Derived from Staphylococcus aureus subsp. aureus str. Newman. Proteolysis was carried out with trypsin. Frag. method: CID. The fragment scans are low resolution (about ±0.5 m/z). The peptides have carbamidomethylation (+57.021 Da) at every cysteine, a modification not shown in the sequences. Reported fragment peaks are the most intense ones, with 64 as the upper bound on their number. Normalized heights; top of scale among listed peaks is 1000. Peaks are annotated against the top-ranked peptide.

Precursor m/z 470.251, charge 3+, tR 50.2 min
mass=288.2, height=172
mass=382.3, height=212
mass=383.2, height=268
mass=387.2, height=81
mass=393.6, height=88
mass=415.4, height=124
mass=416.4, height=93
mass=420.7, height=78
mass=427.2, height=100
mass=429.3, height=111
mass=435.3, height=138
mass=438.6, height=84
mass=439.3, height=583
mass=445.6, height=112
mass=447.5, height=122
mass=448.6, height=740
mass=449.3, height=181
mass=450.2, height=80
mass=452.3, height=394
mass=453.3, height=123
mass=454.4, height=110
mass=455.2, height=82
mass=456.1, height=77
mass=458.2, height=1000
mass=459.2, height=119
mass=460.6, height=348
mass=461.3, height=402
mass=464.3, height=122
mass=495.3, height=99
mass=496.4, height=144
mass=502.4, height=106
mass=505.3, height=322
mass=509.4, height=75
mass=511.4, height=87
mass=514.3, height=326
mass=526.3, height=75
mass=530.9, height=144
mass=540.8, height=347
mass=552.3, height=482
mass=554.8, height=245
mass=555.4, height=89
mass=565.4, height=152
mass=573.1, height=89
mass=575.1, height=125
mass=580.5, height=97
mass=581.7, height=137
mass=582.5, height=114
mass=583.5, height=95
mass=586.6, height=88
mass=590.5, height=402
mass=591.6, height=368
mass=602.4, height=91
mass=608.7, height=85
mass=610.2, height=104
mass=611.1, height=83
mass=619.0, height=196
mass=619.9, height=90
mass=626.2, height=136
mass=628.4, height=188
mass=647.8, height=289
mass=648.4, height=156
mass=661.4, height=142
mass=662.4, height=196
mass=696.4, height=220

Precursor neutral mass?
Subtract 1.00728 from the m/z and multiply the result by 3: 1407.731 Da.

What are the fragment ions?
288.2 y2
383.2 y6(2+) or b4-NH3
448.6 y7(2+) or b8(2+)
505.3 y8(2+)
514.3 y4
540.8 y9(2+)
590.5 y10(2+)
628.4 y5

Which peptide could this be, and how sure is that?
QTVAIMHNPEIR, probability 99%

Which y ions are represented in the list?
y2, y4, y5, y8, y9 and y10.

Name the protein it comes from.
2-dehydropantoate 2-reductase (panE, A0A0H3KJ19), residues 184 to 195.